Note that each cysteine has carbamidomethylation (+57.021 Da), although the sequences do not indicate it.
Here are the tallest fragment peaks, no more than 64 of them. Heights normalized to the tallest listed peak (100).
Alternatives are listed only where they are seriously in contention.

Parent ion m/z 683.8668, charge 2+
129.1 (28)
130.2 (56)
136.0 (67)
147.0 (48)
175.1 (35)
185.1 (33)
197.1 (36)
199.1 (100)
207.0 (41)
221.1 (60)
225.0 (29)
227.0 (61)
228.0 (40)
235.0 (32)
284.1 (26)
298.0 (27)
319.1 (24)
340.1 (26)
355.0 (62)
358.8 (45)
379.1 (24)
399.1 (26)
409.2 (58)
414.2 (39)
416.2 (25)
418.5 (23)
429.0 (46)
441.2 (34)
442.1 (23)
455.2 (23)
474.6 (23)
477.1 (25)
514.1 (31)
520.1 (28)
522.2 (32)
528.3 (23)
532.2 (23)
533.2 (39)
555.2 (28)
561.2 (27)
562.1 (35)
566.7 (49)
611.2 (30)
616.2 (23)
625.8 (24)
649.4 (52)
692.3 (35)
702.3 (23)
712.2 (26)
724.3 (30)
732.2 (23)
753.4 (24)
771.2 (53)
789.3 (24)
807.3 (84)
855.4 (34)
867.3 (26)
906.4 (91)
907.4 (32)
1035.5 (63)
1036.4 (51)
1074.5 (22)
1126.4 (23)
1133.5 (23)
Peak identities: [(147.0, "y1"), (409.2, "y3"), (522.2, "y4"), (692.3, "y6"), (807.3, "y7"), (906.4, "y8"), (1035.5, "y9"), (566.7, "y10²⁺"), (235.0, "b2"), (732.2, "b7"), (129.1, "y1-H2O"), (789.3, "y7-H2O"), (207.0, "a2"), (532.2, "a5"), (136.0, "immonium Y"), (907.4, "y8 isotope"), (1036.4, "y9 isotope")]
Match: FSPEVDGLIYVK - 99%
Modified residues: none
Elemental formula: C65H99N13O19
Error: +0.8 ppm
Share of listed intensity explained: 33%
Bond coverage: 9 of 11
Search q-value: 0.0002

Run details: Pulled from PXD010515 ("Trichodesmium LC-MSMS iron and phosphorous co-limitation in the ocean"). Species: Trichodesmium erythraeum IMS101. The sample: strain: IMS101. Digested with trypsin. Instrument used: Orbitrap Fusion. Expect fragment mass errors of up to 0.5 m/z.